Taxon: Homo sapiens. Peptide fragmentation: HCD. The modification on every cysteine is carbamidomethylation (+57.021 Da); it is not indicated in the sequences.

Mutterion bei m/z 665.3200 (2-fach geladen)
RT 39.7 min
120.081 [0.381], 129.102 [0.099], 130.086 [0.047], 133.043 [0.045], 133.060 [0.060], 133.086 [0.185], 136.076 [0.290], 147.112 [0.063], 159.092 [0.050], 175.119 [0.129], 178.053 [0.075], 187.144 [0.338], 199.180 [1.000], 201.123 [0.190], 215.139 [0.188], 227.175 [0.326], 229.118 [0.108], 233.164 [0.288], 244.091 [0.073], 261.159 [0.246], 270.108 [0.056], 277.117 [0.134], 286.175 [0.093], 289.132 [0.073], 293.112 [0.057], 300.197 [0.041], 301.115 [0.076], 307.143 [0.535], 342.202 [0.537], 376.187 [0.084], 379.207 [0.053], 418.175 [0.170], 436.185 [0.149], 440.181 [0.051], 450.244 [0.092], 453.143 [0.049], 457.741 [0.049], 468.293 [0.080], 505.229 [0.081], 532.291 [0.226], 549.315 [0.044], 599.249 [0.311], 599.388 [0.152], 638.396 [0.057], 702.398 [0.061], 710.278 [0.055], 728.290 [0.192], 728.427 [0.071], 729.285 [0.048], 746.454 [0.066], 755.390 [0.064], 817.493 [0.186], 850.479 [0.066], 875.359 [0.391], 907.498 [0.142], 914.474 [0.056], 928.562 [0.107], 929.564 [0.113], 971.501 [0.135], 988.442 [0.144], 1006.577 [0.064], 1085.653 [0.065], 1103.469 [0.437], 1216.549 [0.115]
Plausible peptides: {"ILDIFEYECK": 0.90}
Modifications: only the fixed ones
Calculated monoisotopic mass: 1328.6322 Da
Error: -5.1 ppm
Cleavages seen: 9 of 9
Measured neutral mass: 1328.625 Da
Ion assignments:
120.081 [0.381] F immonium, 129.102 [0.099] y1-H2O, 130.086 [0.047] y1-NH3, 133.043 [0.045] C(cam) immonium, 133.060 [0.060] ?, 133.086 [0.185] ?, 136.076 [0.290] Y immonium, 147.112 [0.063] y1, 159.092 [0.050] ?, 175.119 [0.129] ?, 178.053 [0.075] ?, 187.144 [0.338] ?, 199.180 [1.000] a2, 201.123 [0.190] internal LD-CO, 215.139 [0.188] ?, 227.175 [0.326] b2, 229.118 [0.108] internal LD, 233.164 [0.288] internal IF-CO, 244.091 [0.073] ?, 261.159 [0.246] internal IF, 270.108 [0.056] ?, 277.117 [0.134] internal FE, 286.175 [0.093] ?, 289.132 [0.073] y2-H2O, 293.112 [0.057] internal EY, 300.197 [0.041] ?, 301.115 [0.076] ?, 307.143 [0.535] y2, 342.202 [0.537] b3, 376.187 [0.084] internal DIF, 379.207 [0.053] ?, 418.175 [0.170] y3-H2O, 436.185 [0.149] y3, 440.181 [0.051] internal FEY, 450.244 [0.092] ?, 453.143 [0.049] internal YEC, 457.741 [0.049] ?, 468.293 [0.080] ?, 505.229 [0.081] internal DIFE, 532.291 [0.226] ?, 549.315 [0.044] ?, 599.249 [0.311] y4, 599.388 [0.152] ?, 638.396 [0.057] ?, 702.398 [0.061] ?, 710.278 [0.055] y5-H2O, 728.290 [0.192] y5, 728.427 [0.071] ?, 729.285 [0.048] ?, 746.454 [0.066] ?, 755.390 [0.064] ?, 817.493 [0.186] ?, 850.479 [0.066] ?, 875.359 [0.391] y6, 907.498 [0.142] ?, 914.474 [0.056] ?, 928.562 [0.107] ?, 929.564 [0.113] ?, 971.501 [0.135] ?, 988.442 [0.144] y7, 1006.577 [0.064] ?, 1085.653 [0.065] ?, 1103.469 [0.437] y8, 1216.549 [0.115] y9